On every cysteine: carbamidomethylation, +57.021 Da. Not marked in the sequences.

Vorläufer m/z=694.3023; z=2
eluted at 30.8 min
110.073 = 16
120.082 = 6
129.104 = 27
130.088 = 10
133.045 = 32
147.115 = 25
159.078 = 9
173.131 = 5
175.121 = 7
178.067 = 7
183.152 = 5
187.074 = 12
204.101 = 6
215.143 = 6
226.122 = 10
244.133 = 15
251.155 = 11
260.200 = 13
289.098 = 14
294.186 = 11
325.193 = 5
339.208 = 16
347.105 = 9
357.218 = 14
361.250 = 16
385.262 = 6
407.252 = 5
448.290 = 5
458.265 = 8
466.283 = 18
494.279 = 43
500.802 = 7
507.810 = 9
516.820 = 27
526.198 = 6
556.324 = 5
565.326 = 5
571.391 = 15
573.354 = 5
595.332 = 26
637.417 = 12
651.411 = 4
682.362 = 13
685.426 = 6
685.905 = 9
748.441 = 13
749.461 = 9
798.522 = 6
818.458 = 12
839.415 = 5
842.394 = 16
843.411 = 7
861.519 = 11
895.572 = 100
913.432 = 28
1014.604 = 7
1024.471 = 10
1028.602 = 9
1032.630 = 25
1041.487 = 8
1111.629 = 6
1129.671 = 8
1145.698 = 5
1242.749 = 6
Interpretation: DACQACSPGFFK
Match probability: 0.99
Chemical formula: C59H86N16O19S2 | Theoretical neutral mass: 1386.5697 Da | Precursor error: +14.7 ppm | Explained intensity: 29% | Backbone bonds with an ion: 8 of 11 | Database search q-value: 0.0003 | Protein: Ephrin type-A receptor 2 (EPHA2, P29317) | Location: 271-282 | Organism: Homo sapiens | Order not shown by the fragments: D1-A2, P8-F10
Marked peaks: 147.115 [y1], 294.186 [y2], 595.332 [y5], 682.362 [y6], 842.394 [y7], 913.432 [y8], 1041.487 [y9], 187.074 [b2], 347.105 [b3], 129.104 [y1-H2O], 130.088 [y1-NH3], 1024.471 [y9-NH3], 159.078 [a2], 120.082 [imm(F)], 133.045 [imm(C(cam))]

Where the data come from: Species sampled: Homo sapiens. Experimental condition: strain: HK-2; material: cells; treatment: sodium oxalate. Cleaved with trypsin. Spectra from Q Exactive, fragmentation method HCD.